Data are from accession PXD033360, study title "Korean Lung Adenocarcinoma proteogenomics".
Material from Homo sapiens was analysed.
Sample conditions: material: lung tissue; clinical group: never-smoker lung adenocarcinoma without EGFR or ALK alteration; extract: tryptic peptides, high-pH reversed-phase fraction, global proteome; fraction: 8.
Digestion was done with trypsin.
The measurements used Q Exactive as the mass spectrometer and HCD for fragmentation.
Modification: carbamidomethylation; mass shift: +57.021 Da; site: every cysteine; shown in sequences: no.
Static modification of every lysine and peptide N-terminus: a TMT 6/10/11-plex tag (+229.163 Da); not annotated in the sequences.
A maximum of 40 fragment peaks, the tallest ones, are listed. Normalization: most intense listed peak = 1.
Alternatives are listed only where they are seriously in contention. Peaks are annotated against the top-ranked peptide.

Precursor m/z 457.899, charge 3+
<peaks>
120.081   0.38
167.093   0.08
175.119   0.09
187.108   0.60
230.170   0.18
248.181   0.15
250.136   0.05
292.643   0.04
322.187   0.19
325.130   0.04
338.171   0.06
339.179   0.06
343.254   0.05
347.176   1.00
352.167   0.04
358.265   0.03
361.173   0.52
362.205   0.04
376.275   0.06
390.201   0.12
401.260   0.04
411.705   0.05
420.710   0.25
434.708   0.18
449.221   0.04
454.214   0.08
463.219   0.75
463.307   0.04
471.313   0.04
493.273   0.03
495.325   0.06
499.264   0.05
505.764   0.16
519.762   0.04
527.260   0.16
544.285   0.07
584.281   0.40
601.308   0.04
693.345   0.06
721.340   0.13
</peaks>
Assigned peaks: {"187.108": "y2 +PA", "390.201": "b1 +C", "527.260": "b2 +H", "584.281": "b3 +G", "292.643": "b3²⁺", "721.340": "b4 +H", "361.173": "b4²⁺", "434.708": "b5²⁺ +F", "463.219": "b6²⁺ +G", "519.762": "b7²⁺ +L", "352.167": "b4-H2O²⁺", "454.214": "b6-H2O²⁺", "362.205": "a1", "499.264": "a2", "693.345": "a4", "120.081": "immonium F", "230.170": "whole tag"}
Candidates, best first:
* CHGHFGLFPA 99%
PTMs: only the fixed ones | Chemical formula: C61[13C]4H91N16[15N]O14S | Calculated monoisotopic mass: 1370.6757 Da | Matched intensity: 58% | Cleavages seen: 8 of 9 | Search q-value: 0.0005 | Protein: Hematopoietic lineage cell-specific protein (HCLS1, P14317) | Residues: 470-479 | Protein's organism: Homo sapiens | Neutral mass: 1370.675 Da | Specificity: one end was not made by the enzyme